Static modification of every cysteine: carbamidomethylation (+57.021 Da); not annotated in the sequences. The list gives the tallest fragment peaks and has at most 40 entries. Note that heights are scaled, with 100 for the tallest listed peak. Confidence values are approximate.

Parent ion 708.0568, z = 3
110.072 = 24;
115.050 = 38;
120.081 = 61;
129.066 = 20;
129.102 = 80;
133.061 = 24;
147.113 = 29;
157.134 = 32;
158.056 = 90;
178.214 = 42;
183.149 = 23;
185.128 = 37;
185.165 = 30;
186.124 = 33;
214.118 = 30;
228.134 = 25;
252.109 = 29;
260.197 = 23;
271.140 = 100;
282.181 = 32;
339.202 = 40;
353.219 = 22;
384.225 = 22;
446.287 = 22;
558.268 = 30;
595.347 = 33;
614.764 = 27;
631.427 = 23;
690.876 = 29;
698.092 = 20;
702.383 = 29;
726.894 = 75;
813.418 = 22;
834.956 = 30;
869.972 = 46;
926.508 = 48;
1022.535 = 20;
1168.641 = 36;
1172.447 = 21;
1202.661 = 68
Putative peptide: no reliable match
Observed mass: 2121.149 Da

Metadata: The sample under study is from Borreliella burgdorferi. Recorded for this sample: run type: fraction series; strain: B31-5A4; extract: total proteome, high pH reversed-phase fractionation; fraction: fraction 13.